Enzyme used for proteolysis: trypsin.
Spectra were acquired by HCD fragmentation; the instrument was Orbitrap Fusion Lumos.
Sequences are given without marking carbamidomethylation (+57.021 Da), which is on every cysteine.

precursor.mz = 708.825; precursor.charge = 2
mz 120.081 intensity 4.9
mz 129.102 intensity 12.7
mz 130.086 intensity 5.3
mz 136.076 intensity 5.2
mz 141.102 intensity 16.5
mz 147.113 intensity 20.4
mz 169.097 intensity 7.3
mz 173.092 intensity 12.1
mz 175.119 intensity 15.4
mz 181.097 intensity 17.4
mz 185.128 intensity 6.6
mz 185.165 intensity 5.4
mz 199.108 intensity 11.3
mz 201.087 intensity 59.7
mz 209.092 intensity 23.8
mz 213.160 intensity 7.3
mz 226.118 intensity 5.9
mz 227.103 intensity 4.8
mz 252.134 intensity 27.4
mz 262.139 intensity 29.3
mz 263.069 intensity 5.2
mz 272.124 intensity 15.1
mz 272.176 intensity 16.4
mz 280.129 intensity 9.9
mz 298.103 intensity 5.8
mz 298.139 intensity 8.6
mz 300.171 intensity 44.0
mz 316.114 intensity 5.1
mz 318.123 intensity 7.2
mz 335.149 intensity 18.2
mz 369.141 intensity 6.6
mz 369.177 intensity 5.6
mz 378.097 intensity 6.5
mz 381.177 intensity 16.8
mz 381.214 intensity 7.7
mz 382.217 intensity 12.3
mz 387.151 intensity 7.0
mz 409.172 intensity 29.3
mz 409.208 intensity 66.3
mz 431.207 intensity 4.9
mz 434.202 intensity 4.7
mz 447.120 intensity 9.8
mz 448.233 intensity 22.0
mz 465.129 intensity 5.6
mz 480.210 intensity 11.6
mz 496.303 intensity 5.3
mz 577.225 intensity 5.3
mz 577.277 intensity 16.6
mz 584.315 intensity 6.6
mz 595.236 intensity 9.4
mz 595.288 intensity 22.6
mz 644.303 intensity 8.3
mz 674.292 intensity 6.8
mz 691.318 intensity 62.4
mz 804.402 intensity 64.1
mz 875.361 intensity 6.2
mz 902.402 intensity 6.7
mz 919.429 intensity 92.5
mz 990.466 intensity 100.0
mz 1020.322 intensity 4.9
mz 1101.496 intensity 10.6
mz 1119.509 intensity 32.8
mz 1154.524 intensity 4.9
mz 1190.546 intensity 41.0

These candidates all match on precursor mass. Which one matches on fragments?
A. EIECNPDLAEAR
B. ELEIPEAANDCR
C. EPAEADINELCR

EPAEADINELCR, listed as C. A count of matched b and y ions gives 2 for A, 3 for B and 13 for C.

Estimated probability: 99%
Labelled peaks:
PA-CO internal: 141.102
PA internal: 169.097
AE-CO internal: 173.092
y1: 175.119
a2: 199.108
AE internal: 201.087
b2-H2O: 209.092
b2: 227.103
AEA internal: 272.124
b3-H2O: 280.129
EAD-H2O internal: 298.103
b3: 298.139
EAD internal: 316.114
y2-NH3: 318.123
y2: 335.149
PAEA internal: 369.177
AEAD internal: 387.151
b4-H2O: 409.172
y3-NH3: 431.207
y3: 448.233
b5-H2O: 480.210
y4: 577.277
b6-H2O: 595.236
y11++: 644.303
y5-NH3: 674.292
y5: 691.318
y6: 804.402
y7-NH3: 902.402
y7: 919.429
y8: 990.466
y9-H2O: 1101.496
y9: 1119.509
y10: 1190.546